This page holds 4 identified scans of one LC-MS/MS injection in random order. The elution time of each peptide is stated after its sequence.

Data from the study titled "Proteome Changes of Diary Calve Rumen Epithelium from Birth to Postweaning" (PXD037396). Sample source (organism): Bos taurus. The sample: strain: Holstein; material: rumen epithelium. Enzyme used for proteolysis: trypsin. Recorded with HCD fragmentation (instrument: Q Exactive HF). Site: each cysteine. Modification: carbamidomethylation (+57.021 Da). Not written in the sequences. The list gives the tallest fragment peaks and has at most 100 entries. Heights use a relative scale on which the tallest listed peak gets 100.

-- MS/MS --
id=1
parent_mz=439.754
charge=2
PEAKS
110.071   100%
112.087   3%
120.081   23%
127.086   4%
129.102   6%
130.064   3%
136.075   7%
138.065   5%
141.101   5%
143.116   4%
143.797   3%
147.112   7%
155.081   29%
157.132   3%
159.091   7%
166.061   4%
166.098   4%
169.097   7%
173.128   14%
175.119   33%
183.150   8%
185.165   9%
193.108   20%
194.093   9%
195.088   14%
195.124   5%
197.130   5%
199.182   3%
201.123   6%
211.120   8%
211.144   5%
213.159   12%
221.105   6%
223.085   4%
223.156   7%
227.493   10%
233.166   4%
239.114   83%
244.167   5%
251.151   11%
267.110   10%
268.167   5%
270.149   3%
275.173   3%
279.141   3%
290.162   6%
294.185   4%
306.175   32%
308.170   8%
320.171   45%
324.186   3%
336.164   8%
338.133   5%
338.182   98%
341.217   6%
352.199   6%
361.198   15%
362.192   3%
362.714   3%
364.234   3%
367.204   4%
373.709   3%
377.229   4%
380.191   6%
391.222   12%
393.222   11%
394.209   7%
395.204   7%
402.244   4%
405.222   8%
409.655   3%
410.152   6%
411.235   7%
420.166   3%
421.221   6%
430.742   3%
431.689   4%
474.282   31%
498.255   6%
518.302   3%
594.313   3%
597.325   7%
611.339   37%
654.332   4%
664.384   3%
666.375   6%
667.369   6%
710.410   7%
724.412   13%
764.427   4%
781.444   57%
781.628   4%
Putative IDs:
  PGLHIWR, high, 99%
Identified fragments: 175.119 y1, 361.198 y2, 474.282 y3, 611.339 y4, 306.175 y4 2+, 724.412 y5, 362.714 y5 2+, 781.444 y6, 391.222 y6 2+, 155.081 b2, 268.167 b3, 405.222 b4, 518.302 b5, 594.313 y4-NH3, 764.427 y6-NH3, 127.086 a2, 377.229 a4, 430.742 prec-H2O 2+, 308.170 int GLH, 364.234 int LHI, 110.071 immonium H, 112.087 immonium R-NH3, 159.091 immonium W
RT: 38.1 min

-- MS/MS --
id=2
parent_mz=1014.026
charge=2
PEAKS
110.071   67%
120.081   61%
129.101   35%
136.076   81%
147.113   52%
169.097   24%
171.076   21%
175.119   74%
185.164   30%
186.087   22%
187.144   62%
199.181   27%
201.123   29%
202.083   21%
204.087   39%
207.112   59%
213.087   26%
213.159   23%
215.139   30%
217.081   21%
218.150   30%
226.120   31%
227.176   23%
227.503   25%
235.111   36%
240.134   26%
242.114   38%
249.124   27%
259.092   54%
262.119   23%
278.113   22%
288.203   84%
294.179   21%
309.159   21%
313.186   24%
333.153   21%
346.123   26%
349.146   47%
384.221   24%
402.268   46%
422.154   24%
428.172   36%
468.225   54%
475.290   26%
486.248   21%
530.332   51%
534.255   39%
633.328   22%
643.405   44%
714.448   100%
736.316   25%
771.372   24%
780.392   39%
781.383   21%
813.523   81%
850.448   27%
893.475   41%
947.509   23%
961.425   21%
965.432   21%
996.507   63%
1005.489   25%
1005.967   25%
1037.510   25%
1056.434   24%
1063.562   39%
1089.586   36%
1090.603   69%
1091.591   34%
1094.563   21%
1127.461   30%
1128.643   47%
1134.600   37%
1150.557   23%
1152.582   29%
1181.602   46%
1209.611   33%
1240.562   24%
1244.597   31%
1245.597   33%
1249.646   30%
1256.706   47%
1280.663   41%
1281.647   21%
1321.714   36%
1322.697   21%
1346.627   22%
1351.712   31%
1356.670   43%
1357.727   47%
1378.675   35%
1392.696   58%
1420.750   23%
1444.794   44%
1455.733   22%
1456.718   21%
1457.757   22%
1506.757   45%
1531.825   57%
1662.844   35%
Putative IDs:
  AYGGFSSTQDTVVALQALAK, high, 99%
Identified fragments: 147.113 y1, 218.150 y2, 402.268 y4, 530.332 y5, 643.405 y6, 714.448 y7, 813.523 y8, 1128.643 y11, 1256.706 y12, 1444.794 y14, 1531.825 y15, 235.111 b2, 349.146 b4, 129.101 y1-H2O, 201.123 y2-NH3, 207.112 a2, 262.119 int GGF, 278.113 int YGG, 313.186 int ALQ, 384.221 int ALQA, 120.081 immonium F, 136.076 immonium Y
RT: 53.4 min

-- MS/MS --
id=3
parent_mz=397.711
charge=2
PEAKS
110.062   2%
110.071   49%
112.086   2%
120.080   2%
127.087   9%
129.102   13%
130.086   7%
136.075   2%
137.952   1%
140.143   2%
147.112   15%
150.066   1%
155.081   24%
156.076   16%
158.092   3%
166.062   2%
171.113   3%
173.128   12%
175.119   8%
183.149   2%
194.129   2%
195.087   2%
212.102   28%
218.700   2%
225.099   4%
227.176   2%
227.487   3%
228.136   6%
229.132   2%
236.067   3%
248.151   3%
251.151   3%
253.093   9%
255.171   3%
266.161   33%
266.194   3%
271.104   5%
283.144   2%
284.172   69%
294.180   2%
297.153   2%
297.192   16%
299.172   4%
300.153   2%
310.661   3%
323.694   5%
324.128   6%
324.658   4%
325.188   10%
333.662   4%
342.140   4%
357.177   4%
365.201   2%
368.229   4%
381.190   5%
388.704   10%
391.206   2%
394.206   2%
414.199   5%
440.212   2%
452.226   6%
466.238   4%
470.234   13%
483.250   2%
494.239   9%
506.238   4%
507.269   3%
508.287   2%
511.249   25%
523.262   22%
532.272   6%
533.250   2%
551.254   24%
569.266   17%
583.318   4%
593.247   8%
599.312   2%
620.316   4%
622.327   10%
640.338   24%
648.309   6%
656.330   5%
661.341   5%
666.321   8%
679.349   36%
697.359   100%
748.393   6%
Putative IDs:
  PGGLADHK, high, 99%
Identified fragments: 147.112 y1, 284.172 y2, 470.234 y4, 583.318 y5, 640.338 y6, 697.359 y7, 155.081 b2, 212.102 b3, 325.188 b4, 511.249 b6, 648.309 b7, 324.658 b7 2+, 129.102 y1-H2O, 130.086 y1-NH3, 266.161 y2-H2O, 381.190 y3-H2O, 452.226 y4-H2O, 622.327 y6-H2O, 679.349 y7-H2O, 127.087 a2, 297.192 a4, 620.316 a7, 388.704 prec-H2O 2+, 171.113 int GL, 225.099 int DH-CO, 253.093 int DH, 299.172 int GGLA, 300.153 int LAD, 324.128 int ADH, 357.177 int GLAD, 110.071 immonium H
RT: 8.9 min

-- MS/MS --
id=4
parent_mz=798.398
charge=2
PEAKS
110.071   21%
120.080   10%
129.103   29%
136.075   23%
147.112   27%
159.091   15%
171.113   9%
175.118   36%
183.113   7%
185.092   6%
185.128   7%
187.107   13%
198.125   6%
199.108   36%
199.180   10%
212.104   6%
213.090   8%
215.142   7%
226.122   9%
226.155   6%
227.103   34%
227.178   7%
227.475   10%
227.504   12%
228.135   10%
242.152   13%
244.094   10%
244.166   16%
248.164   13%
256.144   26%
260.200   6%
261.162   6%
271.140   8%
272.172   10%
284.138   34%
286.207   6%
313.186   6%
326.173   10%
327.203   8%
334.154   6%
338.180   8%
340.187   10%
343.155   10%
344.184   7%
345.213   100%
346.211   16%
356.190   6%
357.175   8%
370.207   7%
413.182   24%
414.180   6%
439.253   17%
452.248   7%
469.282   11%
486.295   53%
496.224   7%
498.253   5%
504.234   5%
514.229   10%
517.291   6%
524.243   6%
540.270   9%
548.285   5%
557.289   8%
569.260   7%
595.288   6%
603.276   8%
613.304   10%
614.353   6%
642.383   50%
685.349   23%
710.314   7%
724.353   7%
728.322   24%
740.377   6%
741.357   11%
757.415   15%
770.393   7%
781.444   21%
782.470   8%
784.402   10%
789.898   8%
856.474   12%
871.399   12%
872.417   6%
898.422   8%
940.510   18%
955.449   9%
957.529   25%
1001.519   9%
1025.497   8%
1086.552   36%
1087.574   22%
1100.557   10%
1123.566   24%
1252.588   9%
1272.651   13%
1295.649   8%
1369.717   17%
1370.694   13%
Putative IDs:
  PEPWETVDPTVPTK, high, 99%
Identified fragments: 147.112 y1, 248.164 y2, 345.213 y3, 642.383 y6, 757.415 y7, 856.474 y8, 957.529 y9, 1086.552 y10, 1272.651 y11, 1369.717 y12, 685.349 y12 2+, 227.103 b2, 129.103 y1-H2O, 327.203 y3-H2O, 740.377 y7-NH3, 370.207 y7-H2O 2+, 940.510 y9-NH3, 741.357 y13-NH3 2+, 199.108 a2, 789.898 prec-NH3 2+, 413.182 int EPW, 514.229 int PWET, 728.322 int PWETVD, 159.091 immonium W
RT: 39.2 min